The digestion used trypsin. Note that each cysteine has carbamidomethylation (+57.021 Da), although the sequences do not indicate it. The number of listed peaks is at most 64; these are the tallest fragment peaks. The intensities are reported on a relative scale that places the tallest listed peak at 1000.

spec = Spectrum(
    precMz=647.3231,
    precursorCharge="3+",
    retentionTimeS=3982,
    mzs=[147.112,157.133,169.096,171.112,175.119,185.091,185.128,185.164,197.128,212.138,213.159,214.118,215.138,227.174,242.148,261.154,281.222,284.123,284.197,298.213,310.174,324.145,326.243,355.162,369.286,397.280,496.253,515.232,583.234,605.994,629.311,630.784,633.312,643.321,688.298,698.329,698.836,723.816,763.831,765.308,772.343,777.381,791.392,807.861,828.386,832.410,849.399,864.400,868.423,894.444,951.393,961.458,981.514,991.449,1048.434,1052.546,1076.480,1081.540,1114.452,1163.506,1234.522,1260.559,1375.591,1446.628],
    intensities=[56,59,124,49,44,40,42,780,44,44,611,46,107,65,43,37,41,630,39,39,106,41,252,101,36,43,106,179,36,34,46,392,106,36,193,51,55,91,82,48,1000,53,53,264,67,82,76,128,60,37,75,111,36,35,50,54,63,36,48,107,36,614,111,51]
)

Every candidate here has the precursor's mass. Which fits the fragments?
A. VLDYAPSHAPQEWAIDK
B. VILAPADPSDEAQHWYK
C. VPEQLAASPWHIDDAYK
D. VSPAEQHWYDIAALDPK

B, namely VILAPADPSDEAQHWYK. Matched b and y ions per candidate: 3 for A, 20 for B, 3 for C and 2 for D.

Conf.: 99%
Annotated peaks: y1 at 147.112 | internal-LA-CO at 157.133 | internal-AP at 169.096 | internal-PS at 185.091 | internal-LA at 185.128 | a2 at 185.164 | b2 at 213.159 | internal-IL at 227.174 | internal-PAD at 284.123 | internal-ILA at 298.213 | y2 at 310.174 | internal-HW at 324.145 | b3 at 326.243 | internal-APAD at 355.162 | a4 at 369.286 | b4 at 397.280 | y3 at 496.253 | internal-PADPSD at 583.234 | y10++ at 630.784 | y4 at 633.312 | y11++ at 688.298 | y12++ at 723.816 | y13-NH3++ at 763.831 | y13++ at 772.343 | y14++ at 807.861 | y6 at 832.410 | y15++ at 864.400 | y7 at 961.458 | y8 at 1076.480 | y9 at 1163.506 | y10 at 1260.559 | y11 at 1375.591 | y12 at 1446.628